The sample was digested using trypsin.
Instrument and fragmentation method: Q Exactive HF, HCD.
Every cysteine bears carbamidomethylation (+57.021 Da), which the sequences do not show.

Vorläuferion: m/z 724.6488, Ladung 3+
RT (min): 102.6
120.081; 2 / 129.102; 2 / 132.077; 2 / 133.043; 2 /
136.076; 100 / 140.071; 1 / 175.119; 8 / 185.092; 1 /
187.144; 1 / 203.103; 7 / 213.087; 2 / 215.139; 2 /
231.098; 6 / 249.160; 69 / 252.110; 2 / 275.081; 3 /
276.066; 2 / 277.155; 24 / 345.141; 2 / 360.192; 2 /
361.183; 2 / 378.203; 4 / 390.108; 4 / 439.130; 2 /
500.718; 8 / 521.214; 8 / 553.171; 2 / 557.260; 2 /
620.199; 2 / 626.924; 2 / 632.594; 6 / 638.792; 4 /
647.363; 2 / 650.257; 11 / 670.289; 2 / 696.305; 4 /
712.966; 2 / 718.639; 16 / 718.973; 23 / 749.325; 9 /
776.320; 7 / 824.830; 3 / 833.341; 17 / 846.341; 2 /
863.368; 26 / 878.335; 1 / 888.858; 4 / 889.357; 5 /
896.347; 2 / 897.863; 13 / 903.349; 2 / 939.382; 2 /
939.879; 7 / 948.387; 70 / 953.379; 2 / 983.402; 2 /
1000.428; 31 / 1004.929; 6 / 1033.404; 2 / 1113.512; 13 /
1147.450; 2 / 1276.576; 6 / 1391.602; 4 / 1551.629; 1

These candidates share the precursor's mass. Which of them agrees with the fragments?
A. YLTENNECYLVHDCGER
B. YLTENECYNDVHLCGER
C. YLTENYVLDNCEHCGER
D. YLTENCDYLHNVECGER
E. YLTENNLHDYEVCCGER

YLTENCDYLHNVECGER, option D.

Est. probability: 0.99
Interpreted peaks: 175.119 is y1 | 361.183 is y3 | 521.214 is y4 | 650.257 is y5 | 749.325 is y6 | 863.368 is y7 | 1000.428 is y8 | 500.718 is y8²⁺ | 1113.512 is y9 | 557.260 is y9²⁺ | 1276.576 is y10 | 638.792 is y10²⁺ | 1391.602 is y11 | 696.305 is y11²⁺ | 1551.629 is y12 | 776.320 is y12²⁺ | 833.341 is y13²⁺ | 897.863 is y14²⁺ | 948.387 is y15²⁺ | 632.594 is y15³⁺ | 1004.929 is y16²⁺ | 670.289 is y16³⁺ | 277.155 is b2 | 378.203 is b3 | 896.347 is b7 | 846.341 is y7-NH3 | 983.402 is y8-NH3 | 824.830 is y13-NH3²⁺ | 888.858 is y14-H2O²⁺ | 889.357 is y14-NH3²⁺ | 939.382 is y15-H2O²⁺ | 939.879 is y15-NH3²⁺ | 360.192 is b3-H2O | 878.335 is b7-H2O | 249.160 is a2 | 718.639 is p-H2O³⁺ | 718.973 is p-NH3³⁺ | 187.144 is int. LT-CO | 203.103 is int. TE-CO | 213.087 is int. TE-H2O | 215.139 is int. LT | 231.098 is int. TE | 252.110 is int. HN | 275.081 is int. NC | 276.066 is int. CD | 345.141 is int. TEN | 390.108 is int. NCD | 439.130 is int. CDY | 553.171 is int. NCDY | 133.043 is imm. C(cam) | 136.076 is imm. Y